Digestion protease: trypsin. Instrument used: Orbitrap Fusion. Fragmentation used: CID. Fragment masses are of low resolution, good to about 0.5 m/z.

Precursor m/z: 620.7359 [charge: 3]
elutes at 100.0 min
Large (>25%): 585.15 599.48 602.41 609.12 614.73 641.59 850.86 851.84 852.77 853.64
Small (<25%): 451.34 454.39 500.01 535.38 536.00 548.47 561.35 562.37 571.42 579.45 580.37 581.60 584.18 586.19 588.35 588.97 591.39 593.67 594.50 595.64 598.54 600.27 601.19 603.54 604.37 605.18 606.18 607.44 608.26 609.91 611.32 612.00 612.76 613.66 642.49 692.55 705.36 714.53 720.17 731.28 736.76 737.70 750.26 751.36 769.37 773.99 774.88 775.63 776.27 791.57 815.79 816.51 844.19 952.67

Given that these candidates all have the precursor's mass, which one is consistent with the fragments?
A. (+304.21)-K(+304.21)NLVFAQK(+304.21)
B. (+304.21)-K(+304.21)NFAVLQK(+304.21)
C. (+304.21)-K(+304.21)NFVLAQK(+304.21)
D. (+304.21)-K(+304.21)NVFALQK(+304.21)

(+304.21)-K(+304.21)NFAVLQK(+304.21), candidate B.

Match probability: 99%
Identified fragments:
ion	m/z
y1	451.34
b3^2+	500.01
b4^2+	535.38
y2-H2O	561.35
y2	579.45
b5^2+	585.15
b6^2+	641.59
y3	692.55
y4	791.57
b2	851.84